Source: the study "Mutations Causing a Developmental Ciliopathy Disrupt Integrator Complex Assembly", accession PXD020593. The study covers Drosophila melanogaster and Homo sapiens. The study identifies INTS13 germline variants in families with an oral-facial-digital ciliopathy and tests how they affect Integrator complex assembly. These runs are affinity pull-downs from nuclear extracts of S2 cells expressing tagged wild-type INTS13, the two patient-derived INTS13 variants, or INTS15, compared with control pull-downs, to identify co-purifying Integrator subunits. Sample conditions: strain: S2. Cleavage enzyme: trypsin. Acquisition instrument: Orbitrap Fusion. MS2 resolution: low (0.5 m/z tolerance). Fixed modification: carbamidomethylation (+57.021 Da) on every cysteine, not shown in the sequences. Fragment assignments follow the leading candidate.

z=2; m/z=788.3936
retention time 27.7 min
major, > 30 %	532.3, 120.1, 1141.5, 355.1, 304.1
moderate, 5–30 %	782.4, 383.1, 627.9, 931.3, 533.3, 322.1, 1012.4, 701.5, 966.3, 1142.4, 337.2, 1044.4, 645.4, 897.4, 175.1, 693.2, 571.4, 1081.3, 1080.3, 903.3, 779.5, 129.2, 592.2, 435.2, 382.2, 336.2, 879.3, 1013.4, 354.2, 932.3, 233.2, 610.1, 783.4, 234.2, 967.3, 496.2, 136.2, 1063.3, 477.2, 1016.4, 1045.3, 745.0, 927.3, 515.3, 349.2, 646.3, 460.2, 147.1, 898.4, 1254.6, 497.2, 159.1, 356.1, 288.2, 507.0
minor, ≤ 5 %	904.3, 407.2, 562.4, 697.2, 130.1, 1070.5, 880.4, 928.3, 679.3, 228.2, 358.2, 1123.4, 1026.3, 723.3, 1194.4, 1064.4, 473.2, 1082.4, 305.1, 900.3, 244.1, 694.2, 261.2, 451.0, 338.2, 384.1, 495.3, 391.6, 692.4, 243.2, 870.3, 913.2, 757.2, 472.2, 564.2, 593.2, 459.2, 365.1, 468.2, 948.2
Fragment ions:
288.2: y2 +LR
532.3: y4 +PF
645.4: y5 +I
782.4: y6 +H
897.4: y7 +D
1012.4: y8 +D
1254.6: y10 +IE
627.9: y10²⁺
322.1: b3 +SSF
564.2: b5 +IE
679.3: b6 +D
931.3: b8 +DH
1044.4: b9 +I
515.3: y4-NH3
304.1: b3-H2O
147.1: a2
407.2: a4
1016.4: a9
175.1: y1 or b2
435.2: b4 or y3
571.4: y9²⁺ or b10²⁺
701.5: y11²⁺ or b12²⁺
1141.5: y9 or b10
779.5: precursor-H2O²⁺
120.1: Imm-F
533.3: y4+i
646.3: y5+i
783.4: y6+i
898.4: y7+i
932.3: b8+i
1013.4: y8+i
1045.3: b9+i
Matches:
1. SSFIEDDHIPFLR: 99%
Elemental formula: C72H106N18O22 | Cleavages seen: 7 of 12 | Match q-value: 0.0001 | Residues whose order the peaks leave open: S1-F3, I4-E5, P10-F11, L12-R13